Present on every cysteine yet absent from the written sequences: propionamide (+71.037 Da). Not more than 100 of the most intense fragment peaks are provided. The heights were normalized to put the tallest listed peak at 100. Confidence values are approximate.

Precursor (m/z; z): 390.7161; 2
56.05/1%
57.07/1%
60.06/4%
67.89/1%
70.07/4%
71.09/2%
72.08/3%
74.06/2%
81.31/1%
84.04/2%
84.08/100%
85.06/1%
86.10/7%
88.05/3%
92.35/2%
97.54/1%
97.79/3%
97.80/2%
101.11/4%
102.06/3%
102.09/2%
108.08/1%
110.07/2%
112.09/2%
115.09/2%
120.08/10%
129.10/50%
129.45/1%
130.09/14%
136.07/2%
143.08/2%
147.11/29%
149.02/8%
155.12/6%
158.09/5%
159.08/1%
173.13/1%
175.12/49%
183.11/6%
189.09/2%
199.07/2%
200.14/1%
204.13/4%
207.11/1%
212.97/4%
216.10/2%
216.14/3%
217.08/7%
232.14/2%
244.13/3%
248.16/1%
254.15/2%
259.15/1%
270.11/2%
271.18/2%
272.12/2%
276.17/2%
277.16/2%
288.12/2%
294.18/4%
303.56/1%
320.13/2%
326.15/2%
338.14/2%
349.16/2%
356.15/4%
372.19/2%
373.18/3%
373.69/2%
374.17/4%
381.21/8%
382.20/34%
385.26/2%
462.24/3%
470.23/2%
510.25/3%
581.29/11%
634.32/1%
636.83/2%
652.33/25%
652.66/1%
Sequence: KAAESFK (0.99)
Molecular formula: C35H57N9O11
Theoretical neutral mass: 779.4178 Da
Error: -0.1 ppm
Cleavages seen: 6 of 6
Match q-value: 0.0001
Protein: Protein disulfide-isomerase (P4HB, P05307)
Ion assignments:
y1	147.11
y2	294.18
y3	381.21
y4	510.25
y5	581.29
y6	652.33
b2	200.14
b6	634.32
y1-18	129.10
y1-17	130.09
y2-17	277.16
b2-17	183.11
b3-17	254.15
b5-17	470.23
a1	101.11
prec-17^2	382.20
AES-18 internal	270.11
AAE internal	272.12
AES internal	288.12
immonium E-18	84.04
immonium K-17	84.08
immonium E	102.06
immonium F	120.08

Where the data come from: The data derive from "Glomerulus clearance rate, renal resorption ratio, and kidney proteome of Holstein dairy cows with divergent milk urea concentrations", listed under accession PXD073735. organism=Bos taurus. The digest was prepared with trypsin. The experiment used Q Exactive HF as its mass spectrometer.